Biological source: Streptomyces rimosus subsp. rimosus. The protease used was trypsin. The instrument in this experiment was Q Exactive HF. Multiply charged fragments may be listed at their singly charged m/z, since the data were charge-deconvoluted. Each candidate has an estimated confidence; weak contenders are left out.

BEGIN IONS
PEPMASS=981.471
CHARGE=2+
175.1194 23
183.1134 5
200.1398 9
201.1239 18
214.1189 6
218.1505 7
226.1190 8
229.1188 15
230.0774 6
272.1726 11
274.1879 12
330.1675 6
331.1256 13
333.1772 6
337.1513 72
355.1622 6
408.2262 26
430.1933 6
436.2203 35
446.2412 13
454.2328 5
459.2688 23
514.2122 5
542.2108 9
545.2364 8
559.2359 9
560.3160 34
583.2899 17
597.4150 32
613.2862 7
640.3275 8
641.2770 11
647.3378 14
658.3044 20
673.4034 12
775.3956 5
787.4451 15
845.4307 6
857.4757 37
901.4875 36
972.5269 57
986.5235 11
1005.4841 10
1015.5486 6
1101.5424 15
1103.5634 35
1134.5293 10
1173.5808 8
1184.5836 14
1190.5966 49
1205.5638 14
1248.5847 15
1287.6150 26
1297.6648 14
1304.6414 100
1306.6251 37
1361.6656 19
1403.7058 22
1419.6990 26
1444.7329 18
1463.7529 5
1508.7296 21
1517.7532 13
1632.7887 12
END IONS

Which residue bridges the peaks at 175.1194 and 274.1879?
The gap amounts to 99.0685; the matching residue is valine (V) at residue mass 99.0684.

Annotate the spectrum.
m/z 175.1194: y1
m/z 274.1879: y2
m/z 459.2688: y4
m/z 560.3160: y5
m/z 673.4034: y6
m/z 787.4451: y7
m/z 901.4875: y8
m/z 972.5269: y9
m/z 1103.5634: y10
m/z 1190.5966: y11
m/z 1304.6414: y12
m/z 1403.7058: y13
m/z 1517.7532: y14
m/z 1632.7887: y15
m/z 229.1188: b2
m/z 330.1675: b3
m/z 559.2359: b5
m/z 658.3044: b6
m/z 1173.5808: y11-17
m/z 1287.6150: y12-17
m/z 542.2108: b5-17
m/z 641.2770: b6-17
m/z 201.1239: a2
m/z 214.1189: NV internal
m/z 230.0774: DN internal
m/z 331.1256: TDN internal
m/z 430.1933: TDNV internal

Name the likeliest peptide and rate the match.
DLTDNVNSMANNLTGQVR - 0.99

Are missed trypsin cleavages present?
No missed cleavages.

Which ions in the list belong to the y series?
y1, y2, y4, y5, y6, y7, y8, y9, y10, y11, y12, y13, y14 and y15.